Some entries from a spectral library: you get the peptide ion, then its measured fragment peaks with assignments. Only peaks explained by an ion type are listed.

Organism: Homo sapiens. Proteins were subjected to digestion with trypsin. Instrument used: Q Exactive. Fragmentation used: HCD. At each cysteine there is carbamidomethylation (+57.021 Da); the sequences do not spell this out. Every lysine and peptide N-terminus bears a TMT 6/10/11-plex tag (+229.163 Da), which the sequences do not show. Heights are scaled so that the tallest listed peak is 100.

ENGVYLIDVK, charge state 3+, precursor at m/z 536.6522
905.492,12 = b(6);
792.409,59 = b(5);
764.412,16 = a(5);
703.458,17 = y(4);
629.346,100 = b(4);
601.352,36 = a(4);
590.371,46 = y(3);
530.278,41 = b(3);
502.284,5 = a(3);
475.344,45 = y(2);
473.257,4 = b(2);
376.276,47 = y(1);
359.213,10 = b(1);
342.201,3 = internal LID;
230.170,21 = whole tag;
229.117,2 = internal ID;
136.076,38 = Y immonium
Match confidence: near certain

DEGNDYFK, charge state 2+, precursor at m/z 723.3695
1101.545,16 = y(7);
1070.463,19 = b(7);
1042.472,14 = a(7);
972.497,20 = y(6);
923.391,14 = b(6);
895.403,5 = a(6);
760.331,98 = b(5);
714.857,7 = prec-17^2+;
686.409,52 = y(3);
645.304,6 = b(4);
617.308,8 = a(4);
531.260,5 = b(3);
523.345,20 = y(2);
503.269,4 = a(3);
474.241,20 = b(2);
446.244,13 = a(2);
376.276,57 = y(1);
345.197,43 = b(1);
230.170,100 = whole tag;
136.076,19 = Y immonium
Match confidence: near certain